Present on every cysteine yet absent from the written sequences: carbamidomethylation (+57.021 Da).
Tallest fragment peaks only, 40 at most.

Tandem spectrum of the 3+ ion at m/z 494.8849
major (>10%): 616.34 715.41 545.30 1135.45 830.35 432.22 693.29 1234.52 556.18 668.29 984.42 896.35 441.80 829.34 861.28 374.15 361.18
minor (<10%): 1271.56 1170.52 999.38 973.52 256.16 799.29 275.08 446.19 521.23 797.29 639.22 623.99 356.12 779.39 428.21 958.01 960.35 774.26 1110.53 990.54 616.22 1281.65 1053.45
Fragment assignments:
521.23  y4
693.29  y6
830.35  y7
1135.45  y10
1234.52  y11
668.29  y12++
960.35  y8-NH3
984.42  y9-CH4SO
1170.52  y11-CH4SO
1271.56  y12-CH4SO
Best match: FTVSAM(ox)HGDMDQK
Confidence: confident, 99%
Modifications: oxidation on M6
Molecular formula: C61H95N17O22S2
Precursor mass error: +3.3 ppm
Explained intensity: 28%
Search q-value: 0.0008
Protein match: Eukaryotic initiation factor 4A-I (Eif4a1, P60843)
Residues: 297-309
Organism: Mus musculus
Peptide ends: one end was not made by the enzyme
Order not fixed by the main ion series: S4-M6, G8-D9, M10-K13

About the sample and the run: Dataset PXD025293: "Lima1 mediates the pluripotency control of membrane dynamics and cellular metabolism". The biological material was derived from Mus musculus. Conditions of this sample: treatment: proximity-dependent biotinylation of Lima1 interactors; extract: anti-biotin antibody enrichment of biotinylated peptides. Cleavage enzyme: trypsin. Measured on timsTOF Pro. Processing: isotope clusters collapsed and converted to charge 1; other peaks left as measured.